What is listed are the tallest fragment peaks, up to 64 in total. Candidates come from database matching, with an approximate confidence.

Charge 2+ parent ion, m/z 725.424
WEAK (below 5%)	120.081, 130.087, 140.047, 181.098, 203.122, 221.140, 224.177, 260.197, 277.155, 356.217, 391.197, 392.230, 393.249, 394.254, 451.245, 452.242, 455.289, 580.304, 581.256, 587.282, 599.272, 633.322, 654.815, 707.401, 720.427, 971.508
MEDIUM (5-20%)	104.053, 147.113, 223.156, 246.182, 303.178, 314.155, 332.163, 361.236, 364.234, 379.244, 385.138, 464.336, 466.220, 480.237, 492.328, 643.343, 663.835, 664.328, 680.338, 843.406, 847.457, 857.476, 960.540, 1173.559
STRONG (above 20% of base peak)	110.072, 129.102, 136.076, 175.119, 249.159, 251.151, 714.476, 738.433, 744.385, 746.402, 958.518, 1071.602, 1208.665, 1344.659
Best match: KLHITLTPEIER - 0.99
Modified residues: none
Chemical formula: C65H112N18O19
Backbone bonds with an ion: 7 of 11
Precursor neutral mass: 1448.833 Da
Residues whose order the peaks leave open: K1-L2, P8-E11
Matched peaks:
110.072: Imm-H
175.119: y1
224.177: b2-H2O
361.236: b3-H2O
364.234: int LHI
379.244: b3
464.336: a4
492.328: b4
643.343: y5
744.385: y6
857.476: y7
958.518: y8
1071.602: y9
1208.665: y10

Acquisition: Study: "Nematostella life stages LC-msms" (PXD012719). The sample derives from Nematostella vectensis. Digestion: trypsin. Data acquired on Q Exactive. Note that fragments of known charge are reported as if singly charged.